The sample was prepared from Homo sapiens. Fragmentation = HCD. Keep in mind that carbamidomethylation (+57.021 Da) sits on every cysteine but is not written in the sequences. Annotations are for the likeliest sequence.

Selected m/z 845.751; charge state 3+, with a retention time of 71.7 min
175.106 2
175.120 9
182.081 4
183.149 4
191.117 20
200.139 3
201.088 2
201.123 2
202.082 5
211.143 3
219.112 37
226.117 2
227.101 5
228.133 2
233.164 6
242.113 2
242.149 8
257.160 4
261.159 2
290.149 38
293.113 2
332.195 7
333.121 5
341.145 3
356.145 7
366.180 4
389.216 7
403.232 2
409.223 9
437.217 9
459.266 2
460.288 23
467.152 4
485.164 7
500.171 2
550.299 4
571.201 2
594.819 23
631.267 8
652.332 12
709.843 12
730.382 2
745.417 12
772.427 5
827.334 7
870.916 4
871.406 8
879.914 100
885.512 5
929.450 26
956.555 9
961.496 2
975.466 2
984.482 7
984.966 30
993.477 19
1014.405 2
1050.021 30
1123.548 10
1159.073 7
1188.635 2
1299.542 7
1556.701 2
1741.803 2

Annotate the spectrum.
175.120 y1 +R | 460.288 y4 +SVV | 745.417 y7 +AVD | 961.496 y9 +TD | 1188.635 y11 +AR | 594.819 y11++ | 652.332 y12++ +D | 709.843 y13++ +D | 879.914 y16++ +PQD | 929.450 y17++ +V | 993.477 y18++ +Q | 1050.021 y19++ +I | 1123.548 y20++ +F | 1159.073 y21++ +A | 219.112 b2 +AF | 290.149 b3 +A | 437.217 b4 +F | 550.299 b5 +I | 257.160 y2-NH3 | 1741.803 y16-NH3 | 870.916 y16-H2O++ | 871.406 y16-NH3++ | 984.482 y18-H2O++ | 984.966 y18-NH3++ | 191.117 a2 | 409.223 a4 | 200.139 internal-QV-CO | 226.117 internal-PQ | 228.133 internal-QV | 233.164 internal-FI-CO | 242.149 internal-IQ | 261.159 internal-FI | 332.195 internal-AFI | 341.145 internal-PQD | 366.180 internal-FAF | 389.216 internal-FIQ | 571.201 internal-PQDDD

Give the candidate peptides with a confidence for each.
AFAFIQVPQDDDARTDAVDSVVR, probability 99%

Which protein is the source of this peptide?
Staphylococcal nuclease domain-containing protein 1 (SND1, Q7KZF4), residues 797 to 819.